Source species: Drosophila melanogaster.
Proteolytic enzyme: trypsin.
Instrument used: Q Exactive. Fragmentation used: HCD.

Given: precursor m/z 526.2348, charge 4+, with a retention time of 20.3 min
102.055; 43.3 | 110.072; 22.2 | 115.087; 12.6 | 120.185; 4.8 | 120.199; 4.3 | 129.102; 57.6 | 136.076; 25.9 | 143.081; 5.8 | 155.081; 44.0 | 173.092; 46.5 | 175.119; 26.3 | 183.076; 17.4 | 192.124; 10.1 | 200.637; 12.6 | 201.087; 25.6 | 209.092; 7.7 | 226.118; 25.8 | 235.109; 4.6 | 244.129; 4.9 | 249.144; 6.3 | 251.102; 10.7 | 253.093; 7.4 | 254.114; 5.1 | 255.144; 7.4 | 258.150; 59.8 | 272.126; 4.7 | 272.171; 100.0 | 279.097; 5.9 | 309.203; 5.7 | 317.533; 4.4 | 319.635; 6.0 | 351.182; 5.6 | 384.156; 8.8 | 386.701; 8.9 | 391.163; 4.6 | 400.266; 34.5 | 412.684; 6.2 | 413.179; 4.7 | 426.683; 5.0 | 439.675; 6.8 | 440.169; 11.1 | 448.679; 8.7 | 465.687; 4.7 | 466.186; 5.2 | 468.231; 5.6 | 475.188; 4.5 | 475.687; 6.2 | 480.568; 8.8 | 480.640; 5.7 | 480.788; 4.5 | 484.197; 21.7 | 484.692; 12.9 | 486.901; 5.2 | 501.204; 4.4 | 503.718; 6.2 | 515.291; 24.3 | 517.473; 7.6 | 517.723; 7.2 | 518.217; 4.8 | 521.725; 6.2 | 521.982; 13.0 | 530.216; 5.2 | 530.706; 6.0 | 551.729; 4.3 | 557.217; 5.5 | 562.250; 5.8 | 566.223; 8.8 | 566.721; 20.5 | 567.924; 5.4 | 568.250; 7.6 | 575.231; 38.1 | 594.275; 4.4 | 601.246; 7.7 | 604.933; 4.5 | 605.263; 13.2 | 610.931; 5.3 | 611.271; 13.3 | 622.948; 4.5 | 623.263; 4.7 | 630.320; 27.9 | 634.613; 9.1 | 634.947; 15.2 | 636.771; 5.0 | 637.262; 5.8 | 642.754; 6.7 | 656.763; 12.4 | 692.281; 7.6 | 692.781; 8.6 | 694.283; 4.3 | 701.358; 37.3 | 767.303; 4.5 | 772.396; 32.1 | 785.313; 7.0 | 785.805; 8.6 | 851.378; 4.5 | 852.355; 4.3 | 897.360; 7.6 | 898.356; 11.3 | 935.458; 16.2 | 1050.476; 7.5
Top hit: EAAEEDRNHDYAADDKPR
Reliability: very strong
Not ruled out: nothing close
Modified residues: none
Calculated monoisotopic mass: 2100.9097 Da
Explained intensity: 63%
Bond coverage: 13 of 17
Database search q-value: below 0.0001
From protein: FACT complex subunit spt16 (dre4, Q8IRG6)
Protein positions: 999-1016
Measured neutral mass: 2100.910 Da
Order taken from the database: E1-A2, E5-N8
Peak annotations: a1 102.055; Imm-H 110.072; internal AA-CO 115.087; Imm-Y 136.076; internal AA 143.081; a2 173.092; y1 175.119; b2-H2O 183.076; y3-NH3 2+ 192.124; y3 2+ 200.637; b2 201.087; internal YA 235.109; a3 244.129; y4-H2O 2+ 249.144; internal DY-CO 251.102; internal HD 253.093; b3-H2O 254.114; y2-NH3 255.144; y4 2+ 258.150; b3 272.126; y2 272.171; internal DY 279.097; y6 2+ 351.182; y7 2+ 386.701; y3 400.266; y8 2+ 468.231; y4 515.291; prec-NH3 4+ 521.982; internal EEDR 530.216; y14 3+ 567.924; b10-H2O 2+ 575.231; y10 2+ 594.275; y5 630.320; y16 3+ 634.613; y16 3+ 13C 634.947; b11-H2O 2+ 656.763; b12-H2O 2+ 692.281; b12-H2O 2+ 13C 692.781; y6 701.358; y7 772.396; b14-H2O 2+ 785.313; b14-NH3 2+ 785.805; y14 2+ 851.378; b8-H2O 897.360; b8-NH3 898.356; y8 935.458; y9 1050.476